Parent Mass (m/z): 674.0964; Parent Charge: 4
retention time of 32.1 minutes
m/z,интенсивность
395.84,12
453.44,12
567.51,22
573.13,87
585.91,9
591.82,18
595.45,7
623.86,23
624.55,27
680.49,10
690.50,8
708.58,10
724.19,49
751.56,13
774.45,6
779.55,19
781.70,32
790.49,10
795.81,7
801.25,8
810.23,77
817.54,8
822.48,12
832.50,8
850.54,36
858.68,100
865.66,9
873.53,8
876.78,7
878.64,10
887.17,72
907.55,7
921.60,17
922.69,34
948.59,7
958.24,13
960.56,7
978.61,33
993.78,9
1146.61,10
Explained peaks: 395.84 [y(6)++]; 453.44 [y(7)++]; 591.82 [y(16)+++]; 595.45 [b(6)]; 623.86 [y(10)++]; 624.55 [b(14)++]; 680.49 [a(7)]; 690.50 [b(7)-H2O]; 708.58 [b(7)]; 724.19 [y(12)++ or b(16)++]; 751.56 [a(8)]; 779.55 [b(8)]; 781.70 [y(13)++]; 790.49 [y(6)]; 810.23 [y(14)++]; 832.50 [b(9)-H2O]; 850.54 [b(9)]; 858.68 [y(15)++]; 865.66 [y(25)+++]; 887.17 [y(16)++]; 921.60 [b(10)]; 922.69 [y(17)++]; 958.24 [y(18)++]; 960.56 [b(11)-H2O]; 978.61 [b(11)]; 993.78 [y(19)++]
Peptide call: VGLTHSIAAAGPGDTVLLDDGRIEC[Carbamidomethyl]R
Chance of being right: 0.99
Chemical formula: C113H189N35O39S | Precursor error: -1.4 ppm | Intensity explained: 76% | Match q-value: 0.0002

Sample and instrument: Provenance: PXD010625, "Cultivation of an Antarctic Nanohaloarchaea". Peptides were generated by digestion with trypsin. The instrument used was Orbitrap Fusion Lumos. Fragment tolerance: 0.5 m/z.